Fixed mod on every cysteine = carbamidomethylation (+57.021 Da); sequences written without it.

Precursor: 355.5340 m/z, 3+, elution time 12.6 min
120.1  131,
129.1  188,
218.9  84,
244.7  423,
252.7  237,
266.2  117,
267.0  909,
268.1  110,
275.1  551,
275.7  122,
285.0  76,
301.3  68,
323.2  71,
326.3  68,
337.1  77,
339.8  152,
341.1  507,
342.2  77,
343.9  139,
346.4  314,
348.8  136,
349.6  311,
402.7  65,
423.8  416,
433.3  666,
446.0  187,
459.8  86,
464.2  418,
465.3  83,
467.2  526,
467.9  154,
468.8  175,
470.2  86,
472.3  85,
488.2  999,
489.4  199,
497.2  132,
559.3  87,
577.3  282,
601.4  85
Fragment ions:
341.1: y3
488.2: y4
244.7: y4++
601.4: y5
433.3: y7++
497.2: y8++
464.2: b4
577.3: b5
459.8: b8++
129.1: y1-H2O
266.2: y2-H2O
323.2: y3-H2O
559.3: b5-H2O
349.6: precursor-H2O+++
120.1: imm. F
465.3: b4 isotope
489.4: y4 isotope
Leading candidate: AKTYIFGHK
Assignment confidence: confident
Elemental formula: C51H77N13O12; Precursor mass error: -1.2 ppm; Order not fixed by the main ion series: T3-Y4, G7-H8

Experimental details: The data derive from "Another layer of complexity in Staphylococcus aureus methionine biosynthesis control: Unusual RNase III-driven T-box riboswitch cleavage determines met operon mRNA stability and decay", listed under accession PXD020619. This sample is of Staphylococcus aureus subsp. aureus str. Newman origin. Sample conditions: strain: Newman; material: cells; medium: chemically defined medium without methionine; treatment: methionine addition after methionine deprivation; dose: 10 mM methionine; time: 240 min after methionine addition; method: Orbitrap Elite, label-free. The digest was prepared with trypsin. Spectra were acquired by CID fragmentation. Fragments were measured at unit resolution, so match them within 0.5 m/z.